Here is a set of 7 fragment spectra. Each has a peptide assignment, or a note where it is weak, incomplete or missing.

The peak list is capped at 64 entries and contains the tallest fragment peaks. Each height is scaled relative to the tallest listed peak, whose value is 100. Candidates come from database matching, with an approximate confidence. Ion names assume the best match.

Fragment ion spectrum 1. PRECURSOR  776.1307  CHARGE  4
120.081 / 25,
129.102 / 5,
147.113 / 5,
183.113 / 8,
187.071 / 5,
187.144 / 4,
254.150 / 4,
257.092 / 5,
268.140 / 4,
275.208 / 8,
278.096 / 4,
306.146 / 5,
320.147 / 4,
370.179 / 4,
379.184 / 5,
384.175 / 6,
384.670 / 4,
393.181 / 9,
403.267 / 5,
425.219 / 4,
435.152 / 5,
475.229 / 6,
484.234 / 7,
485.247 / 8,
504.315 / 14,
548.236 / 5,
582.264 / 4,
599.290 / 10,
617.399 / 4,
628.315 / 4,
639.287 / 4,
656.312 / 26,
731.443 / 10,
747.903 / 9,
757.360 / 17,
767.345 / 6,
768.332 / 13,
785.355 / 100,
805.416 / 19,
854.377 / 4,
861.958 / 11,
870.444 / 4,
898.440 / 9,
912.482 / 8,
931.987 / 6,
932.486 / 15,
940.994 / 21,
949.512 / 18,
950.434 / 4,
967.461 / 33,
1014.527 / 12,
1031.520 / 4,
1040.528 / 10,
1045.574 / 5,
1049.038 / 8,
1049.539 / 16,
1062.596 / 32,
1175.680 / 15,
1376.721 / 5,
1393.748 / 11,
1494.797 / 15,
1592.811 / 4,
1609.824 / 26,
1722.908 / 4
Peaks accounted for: no ion series assigned
Top hit: unidentified

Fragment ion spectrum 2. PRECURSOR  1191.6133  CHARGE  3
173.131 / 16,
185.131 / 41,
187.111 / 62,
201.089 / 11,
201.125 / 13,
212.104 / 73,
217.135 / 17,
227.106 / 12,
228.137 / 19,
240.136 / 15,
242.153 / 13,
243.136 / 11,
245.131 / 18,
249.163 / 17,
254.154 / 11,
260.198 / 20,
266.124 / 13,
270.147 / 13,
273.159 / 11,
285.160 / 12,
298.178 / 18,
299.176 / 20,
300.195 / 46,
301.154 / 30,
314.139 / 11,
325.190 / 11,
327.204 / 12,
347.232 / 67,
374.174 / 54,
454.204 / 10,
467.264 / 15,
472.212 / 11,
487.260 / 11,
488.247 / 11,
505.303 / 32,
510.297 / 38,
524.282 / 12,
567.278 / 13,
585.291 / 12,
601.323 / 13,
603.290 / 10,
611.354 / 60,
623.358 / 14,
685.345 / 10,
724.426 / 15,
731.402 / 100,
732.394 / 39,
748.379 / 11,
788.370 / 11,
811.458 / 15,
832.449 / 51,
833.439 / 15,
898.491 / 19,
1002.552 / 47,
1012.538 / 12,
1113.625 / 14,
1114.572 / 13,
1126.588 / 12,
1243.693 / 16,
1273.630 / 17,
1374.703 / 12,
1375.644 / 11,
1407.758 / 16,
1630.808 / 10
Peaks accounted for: no ion series assigned
Top hit: not identified

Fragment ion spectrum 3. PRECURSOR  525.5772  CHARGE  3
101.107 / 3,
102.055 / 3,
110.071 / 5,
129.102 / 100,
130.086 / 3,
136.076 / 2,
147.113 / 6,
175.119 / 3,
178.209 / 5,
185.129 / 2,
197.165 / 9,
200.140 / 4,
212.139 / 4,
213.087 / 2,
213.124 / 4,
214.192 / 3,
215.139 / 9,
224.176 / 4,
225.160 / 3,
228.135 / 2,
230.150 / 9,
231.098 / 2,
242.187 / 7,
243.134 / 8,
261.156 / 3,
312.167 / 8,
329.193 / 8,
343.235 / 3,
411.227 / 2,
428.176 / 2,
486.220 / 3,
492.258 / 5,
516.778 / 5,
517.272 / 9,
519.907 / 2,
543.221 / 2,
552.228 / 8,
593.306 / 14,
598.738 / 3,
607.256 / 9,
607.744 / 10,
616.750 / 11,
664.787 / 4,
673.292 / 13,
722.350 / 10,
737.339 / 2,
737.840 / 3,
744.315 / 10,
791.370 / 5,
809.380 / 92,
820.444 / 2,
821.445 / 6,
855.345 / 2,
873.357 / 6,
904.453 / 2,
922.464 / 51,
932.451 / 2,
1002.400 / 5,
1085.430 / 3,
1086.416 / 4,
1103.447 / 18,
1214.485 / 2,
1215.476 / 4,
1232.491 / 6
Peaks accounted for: no ion series assigned
Top hit: no peptide assigned

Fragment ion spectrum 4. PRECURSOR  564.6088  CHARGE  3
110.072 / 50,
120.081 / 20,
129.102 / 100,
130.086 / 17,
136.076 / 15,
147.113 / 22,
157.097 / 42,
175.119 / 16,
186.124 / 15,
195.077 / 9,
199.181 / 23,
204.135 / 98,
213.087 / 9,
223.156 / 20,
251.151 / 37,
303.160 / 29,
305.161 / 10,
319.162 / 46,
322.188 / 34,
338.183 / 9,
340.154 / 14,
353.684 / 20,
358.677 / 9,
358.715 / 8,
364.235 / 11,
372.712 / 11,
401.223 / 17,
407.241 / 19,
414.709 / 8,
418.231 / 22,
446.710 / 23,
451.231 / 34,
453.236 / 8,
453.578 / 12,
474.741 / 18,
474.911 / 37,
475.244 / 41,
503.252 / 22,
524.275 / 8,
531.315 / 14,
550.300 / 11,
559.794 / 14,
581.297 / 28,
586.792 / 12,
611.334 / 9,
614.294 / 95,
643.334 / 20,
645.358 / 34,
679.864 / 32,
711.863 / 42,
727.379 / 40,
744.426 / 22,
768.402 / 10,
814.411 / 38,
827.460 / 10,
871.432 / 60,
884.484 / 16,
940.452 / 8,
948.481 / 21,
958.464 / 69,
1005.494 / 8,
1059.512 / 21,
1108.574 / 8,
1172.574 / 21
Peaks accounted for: no ion series assigned
Top hit: no confident match

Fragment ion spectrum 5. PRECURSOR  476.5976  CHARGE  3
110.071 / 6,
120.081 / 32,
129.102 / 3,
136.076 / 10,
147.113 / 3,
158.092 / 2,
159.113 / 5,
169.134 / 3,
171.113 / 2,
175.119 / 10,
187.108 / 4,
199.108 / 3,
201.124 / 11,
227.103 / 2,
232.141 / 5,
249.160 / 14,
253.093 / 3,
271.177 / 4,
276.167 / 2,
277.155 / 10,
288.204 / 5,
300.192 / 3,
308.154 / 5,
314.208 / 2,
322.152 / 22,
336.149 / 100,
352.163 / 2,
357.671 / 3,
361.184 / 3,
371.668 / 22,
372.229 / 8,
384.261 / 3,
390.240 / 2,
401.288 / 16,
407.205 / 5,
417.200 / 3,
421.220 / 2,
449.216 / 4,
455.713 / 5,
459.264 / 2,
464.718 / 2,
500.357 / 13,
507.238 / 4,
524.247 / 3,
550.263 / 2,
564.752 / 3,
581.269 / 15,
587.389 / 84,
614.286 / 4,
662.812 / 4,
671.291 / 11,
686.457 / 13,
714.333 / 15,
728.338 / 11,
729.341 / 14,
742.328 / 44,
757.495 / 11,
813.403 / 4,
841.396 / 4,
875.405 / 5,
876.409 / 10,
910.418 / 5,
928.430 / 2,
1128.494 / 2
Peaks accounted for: 175.119 = y1 +R | 288.204 = y2 +L | 401.288 = y3 +I | 171.113 = b2 +LG | 158.092 = y1-NH3 | 271.177 = y2-NH3 | 384.261 = y3-NH3 | 136.076 = imm Y
Top hit: LGKEY(ph)SRLILR 0.95; LGKEYS(ph)RLILR 0.05
Cleavages seen: 4 of 10

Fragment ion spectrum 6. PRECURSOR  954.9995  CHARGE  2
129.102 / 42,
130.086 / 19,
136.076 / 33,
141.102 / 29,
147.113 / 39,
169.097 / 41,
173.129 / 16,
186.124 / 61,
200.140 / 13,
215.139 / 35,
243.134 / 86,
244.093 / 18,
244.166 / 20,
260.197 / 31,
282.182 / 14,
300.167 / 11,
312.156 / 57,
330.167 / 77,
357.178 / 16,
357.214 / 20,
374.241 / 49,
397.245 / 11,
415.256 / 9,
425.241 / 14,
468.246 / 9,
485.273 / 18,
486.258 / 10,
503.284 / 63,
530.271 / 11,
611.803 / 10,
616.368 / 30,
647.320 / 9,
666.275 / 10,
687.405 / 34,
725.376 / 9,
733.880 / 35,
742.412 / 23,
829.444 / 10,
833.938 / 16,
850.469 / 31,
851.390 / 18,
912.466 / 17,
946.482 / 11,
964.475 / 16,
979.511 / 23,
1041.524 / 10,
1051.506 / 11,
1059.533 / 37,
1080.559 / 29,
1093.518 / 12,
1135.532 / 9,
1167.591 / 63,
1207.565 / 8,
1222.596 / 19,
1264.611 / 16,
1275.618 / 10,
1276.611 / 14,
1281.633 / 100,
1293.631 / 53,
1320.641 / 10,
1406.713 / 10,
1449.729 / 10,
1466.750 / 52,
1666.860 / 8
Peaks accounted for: no ion series assigned
Top hit: not identified

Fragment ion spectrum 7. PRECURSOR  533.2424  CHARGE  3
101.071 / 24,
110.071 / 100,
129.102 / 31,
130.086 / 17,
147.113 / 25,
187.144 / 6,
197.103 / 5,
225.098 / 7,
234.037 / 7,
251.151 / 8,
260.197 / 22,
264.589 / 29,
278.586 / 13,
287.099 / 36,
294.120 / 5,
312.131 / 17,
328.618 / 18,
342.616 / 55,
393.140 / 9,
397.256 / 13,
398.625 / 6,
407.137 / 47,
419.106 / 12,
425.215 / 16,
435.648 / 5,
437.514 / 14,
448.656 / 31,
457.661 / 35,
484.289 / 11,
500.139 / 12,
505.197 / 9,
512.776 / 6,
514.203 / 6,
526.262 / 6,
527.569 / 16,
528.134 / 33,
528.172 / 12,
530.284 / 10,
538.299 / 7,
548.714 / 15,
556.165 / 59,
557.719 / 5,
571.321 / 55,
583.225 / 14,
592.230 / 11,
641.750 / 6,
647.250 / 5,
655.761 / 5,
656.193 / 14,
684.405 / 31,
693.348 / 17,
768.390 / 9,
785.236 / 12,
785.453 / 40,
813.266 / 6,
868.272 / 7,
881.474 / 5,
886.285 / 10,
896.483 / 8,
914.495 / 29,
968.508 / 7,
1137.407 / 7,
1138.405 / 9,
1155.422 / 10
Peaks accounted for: 147.113 = y1 +K | 260.197 = y2 +I | 397.256 = y3 +H | 484.289 = y4 +S | 571.321 = y5 +S | 684.405 = y6 +I | 785.453 = y7 +T | 129.102 = y1-H2O | 130.086 = y1-NH3 | 527.569 = parent-NH3³⁺ | 294.120 = int(SSH-H2O) | 312.131 = int(SSH) | 425.215 = int(ISSH) | 110.071 = imm H
Top hit: (ac)-TNM(ox)T(ph)NLTISSHIK 0.70; (ac)-T(ph)NM(ox)TNLTISSHIK 0.25

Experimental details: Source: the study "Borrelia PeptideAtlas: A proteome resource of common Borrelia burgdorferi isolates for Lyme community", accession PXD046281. The material is from Borreliella burgdorferi. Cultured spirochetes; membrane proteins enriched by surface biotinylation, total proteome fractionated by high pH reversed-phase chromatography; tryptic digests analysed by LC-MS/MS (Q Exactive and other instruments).